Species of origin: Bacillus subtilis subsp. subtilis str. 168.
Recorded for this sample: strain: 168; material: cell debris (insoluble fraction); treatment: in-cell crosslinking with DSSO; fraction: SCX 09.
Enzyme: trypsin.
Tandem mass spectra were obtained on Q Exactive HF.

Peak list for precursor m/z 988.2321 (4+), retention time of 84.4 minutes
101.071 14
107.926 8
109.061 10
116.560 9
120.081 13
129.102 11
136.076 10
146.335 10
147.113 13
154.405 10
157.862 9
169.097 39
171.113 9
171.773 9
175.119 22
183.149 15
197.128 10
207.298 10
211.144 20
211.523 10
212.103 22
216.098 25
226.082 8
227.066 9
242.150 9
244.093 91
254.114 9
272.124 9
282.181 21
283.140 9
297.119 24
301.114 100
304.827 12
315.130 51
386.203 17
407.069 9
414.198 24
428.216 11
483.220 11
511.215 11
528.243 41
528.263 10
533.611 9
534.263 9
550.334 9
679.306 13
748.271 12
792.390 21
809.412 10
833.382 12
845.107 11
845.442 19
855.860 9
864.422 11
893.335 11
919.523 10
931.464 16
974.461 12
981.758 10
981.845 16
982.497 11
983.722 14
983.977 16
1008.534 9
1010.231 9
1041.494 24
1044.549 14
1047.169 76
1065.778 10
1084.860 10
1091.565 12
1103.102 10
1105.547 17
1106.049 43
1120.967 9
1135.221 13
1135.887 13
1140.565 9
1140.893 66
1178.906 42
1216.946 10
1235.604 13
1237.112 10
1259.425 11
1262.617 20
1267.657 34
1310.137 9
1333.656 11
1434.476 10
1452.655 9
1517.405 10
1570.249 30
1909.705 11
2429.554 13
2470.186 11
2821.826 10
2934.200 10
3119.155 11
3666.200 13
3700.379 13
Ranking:
1. NEGLNPALPSSGSTEEKNESSPIYLASMLEHDYLVR as its M+2 isotope (90%)
Modifications: none
Calculated mass: 3946.8895 Da
Matched intensity: 51%
Cleavages seen: 12 of 35
Neutral mass: 3948.899 Da (M+2 peak)
What each peak is: imm Y 136.076 | int PA 169.097 | int GL 171.113 | y1 175.119 | int LP-28 183.149 | int LP 211.144 | int NP 212.103 | a2 216.098 | b2-18 226.082 | b2-17 227.066 | b2 244.093 | int PSS-18 254.114 | int PSS 272.124 | int PAL 282.181 | int NPA 283.140 | b3 301.114 | a4 386.203 | b4 414.198 | b5-17 511.215 | b5 528.243 | y4 550.334 | b7-17 679.306 | b8-17 792.390 | b8 809.412 | y7 931.464 | y8 1044.549 | y28^3 1047.169 | y29^3 1084.860 | y31^3 1140.893 | y32^3 1178.906 | y34^3 1235.604 | y10 1262.617 | y11 1333.656 | y28^2 1570.249